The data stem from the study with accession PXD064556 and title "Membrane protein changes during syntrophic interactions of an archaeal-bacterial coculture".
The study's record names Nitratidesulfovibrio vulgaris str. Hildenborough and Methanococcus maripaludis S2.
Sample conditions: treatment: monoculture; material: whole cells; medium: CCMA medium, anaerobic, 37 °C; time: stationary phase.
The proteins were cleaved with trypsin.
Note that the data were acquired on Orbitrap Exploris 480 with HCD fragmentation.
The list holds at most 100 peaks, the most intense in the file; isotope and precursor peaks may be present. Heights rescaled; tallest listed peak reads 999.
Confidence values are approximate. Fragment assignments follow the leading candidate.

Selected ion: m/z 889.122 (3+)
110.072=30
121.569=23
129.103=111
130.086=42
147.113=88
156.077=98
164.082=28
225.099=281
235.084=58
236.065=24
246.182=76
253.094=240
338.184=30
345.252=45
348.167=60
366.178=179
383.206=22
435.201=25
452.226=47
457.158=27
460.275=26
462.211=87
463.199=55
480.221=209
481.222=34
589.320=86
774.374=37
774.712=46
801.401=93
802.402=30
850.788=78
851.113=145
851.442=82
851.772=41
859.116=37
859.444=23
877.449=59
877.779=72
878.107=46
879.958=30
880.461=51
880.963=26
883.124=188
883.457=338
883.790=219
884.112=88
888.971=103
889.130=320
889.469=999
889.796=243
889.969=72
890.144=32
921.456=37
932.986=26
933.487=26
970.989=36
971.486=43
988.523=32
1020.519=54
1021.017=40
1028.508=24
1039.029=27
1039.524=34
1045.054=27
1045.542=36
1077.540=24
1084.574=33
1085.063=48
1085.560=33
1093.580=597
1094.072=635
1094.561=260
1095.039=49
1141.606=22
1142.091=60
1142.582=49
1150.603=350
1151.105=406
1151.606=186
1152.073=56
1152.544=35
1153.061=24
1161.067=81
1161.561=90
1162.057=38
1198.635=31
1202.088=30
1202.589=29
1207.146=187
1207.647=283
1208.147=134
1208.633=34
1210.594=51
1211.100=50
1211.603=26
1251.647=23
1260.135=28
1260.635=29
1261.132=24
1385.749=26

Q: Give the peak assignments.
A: 147.113 y1; 246.182 y2; 345.252 y3; 460.275 y4; 589.320 y5; 801.401 y7; 1045.054 y17^2; 1093.580 y18^2; 1150.603 y19^2; 1207.146 y20^2; 253.094 b2; 366.178 b3; 480.221 b4; 932.986 b15^2; 1039.029 b17^2; 1161.067 b19^2; 1210.594 b20^2; 1260.135 b21^2; 129.103 y1-H2O; 130.086 y1-NH3; 1084.574 y18-H2O^2; 1085.063 y18-NH3^2; 1141.606 y19-H2O^2; 1142.091 y19-NH3^2; 1198.635 y20-NH3^2; 235.084 b2-H2O; 236.065 b2-NH3; 348.167 b3-H2O; 462.211 b4-H2O; 463.199 b4-NH3; 1095.039 b18-NH3^2; 1152.073 b19-H2O^2; 1152.544 b19-NH3^2; 1202.088 b20-NH3^2; 225.099 a2; 338.184 a3; 452.226 a4; 883.124 parent-H2O^3; 883.457 parent-NH3^3; 889.130 parent^3; 457.158 PDED internal; 110.072 immonium H; 481.222 b4 M+1; 802.402 y7 M+1; 883.790 parent-NH3^3 M+1; 933.487 b15^2 M+1; 1039.524 b17^2 M+1; 1085.560 y18-NH3^2 M+1; 1151.105 y19^2 M+1; 1151.606 y19^2 M+2; 1161.561 b19^2 M+1; 1162.057 b19^2 M+2; 1202.589 b20-NH3^2 M+1; 1207.647 y20^2 M+1; 1208.147 y20^2 M+2; 1211.100 b20^2 M+1; 1211.603 b20^2 M+2; 1260.635 b21^2 M+1; 1261.132 b21^2 M+2

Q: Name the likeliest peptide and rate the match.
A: N(deam)HLNPNYELEKLREIPDEDVVK
Confidence: high

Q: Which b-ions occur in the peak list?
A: b2, b3, b4, b15, b17, b19, b20 and b21.

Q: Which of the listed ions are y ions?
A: y1, y2, y3, y4, y5, y7, y17, y18, y19 and y20.